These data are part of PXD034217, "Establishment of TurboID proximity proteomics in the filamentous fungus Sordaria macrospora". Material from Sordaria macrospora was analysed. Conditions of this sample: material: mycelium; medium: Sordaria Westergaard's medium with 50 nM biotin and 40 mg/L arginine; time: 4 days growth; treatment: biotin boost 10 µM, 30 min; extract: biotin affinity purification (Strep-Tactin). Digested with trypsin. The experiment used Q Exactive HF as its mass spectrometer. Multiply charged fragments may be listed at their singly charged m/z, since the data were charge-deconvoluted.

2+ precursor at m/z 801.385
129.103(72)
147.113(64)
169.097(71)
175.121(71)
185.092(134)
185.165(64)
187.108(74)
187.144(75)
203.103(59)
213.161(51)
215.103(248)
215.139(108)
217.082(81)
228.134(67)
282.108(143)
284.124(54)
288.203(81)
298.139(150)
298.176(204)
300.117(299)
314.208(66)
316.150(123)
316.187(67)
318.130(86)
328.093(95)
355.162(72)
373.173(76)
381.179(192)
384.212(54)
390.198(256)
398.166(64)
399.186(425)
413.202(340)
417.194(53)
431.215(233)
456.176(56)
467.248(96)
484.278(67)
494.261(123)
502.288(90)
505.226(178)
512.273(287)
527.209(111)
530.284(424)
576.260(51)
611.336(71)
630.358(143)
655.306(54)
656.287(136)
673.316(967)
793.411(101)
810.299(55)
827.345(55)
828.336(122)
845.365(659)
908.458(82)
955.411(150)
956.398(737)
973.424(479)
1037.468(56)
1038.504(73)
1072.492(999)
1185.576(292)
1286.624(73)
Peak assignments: 147.113: y1, 390.198: y3, 505.226: y4, 576.260: y5, 673.316: y6, 845.365: y7, 973.424: y8, 1072.492: y9, 1185.576: y10, 1286.624: y11, 215.103: b2, 316.150: b3, 417.194: b4, 530.284: b5, 129.103: y1-H2O, 373.173: y3-NH3, 655.306: y6-H2O, 656.287: y6-NH3, 828.336: y7-NH3, 955.411: y8-H2O, 956.398: y8-NH3, 298.139: b3-H2O, 399.186: b4-H2O, 512.273: b5-H2O, 611.336: b6-H2O, 187.108: a2, 502.288: a5, 169.097: internal-PA, 185.092: internal-TT-H2O, 185.165: internal-LV-CO, 187.144: internal-TL-CO, 203.103: internal-TT, 213.161: internal-LV, 215.139: internal-TL, 217.082: internal-DT, 228.134: internal-VQ, 284.124: internal-PAD, 298.176: internal-TTL-H2O, 300.117: internal-DTT-H2O, 314.208: internal-TLV, 316.187: internal-TTL, 318.130: internal-DTT, 398.166: internal-QD[Carbamidomethyl]P, 431.215: internal-DTTL, 456.176: internal-D[Carbamidomethyl]PAD, 527.209: internal-PADNE
Sequence: VDTTLVQD[Carbamidomethyl]PADNEK
Probability: 0.90
Lower-ranked matches: nothing close
PTMs: carbamidomethylation on D8 | Theoretical neutral mass: 1600.7580 Da | Bonds covered: 11 of 13 | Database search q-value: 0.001 | Source protein: Uncharacterized protein (SMACR_01282, A0A8S8ZXI4) | Residues: 625-638 | Species: Sordaria macrospora | Neutral mass: 1600.755 Da | Residues the ladder does not order: V1-D2, N12-E13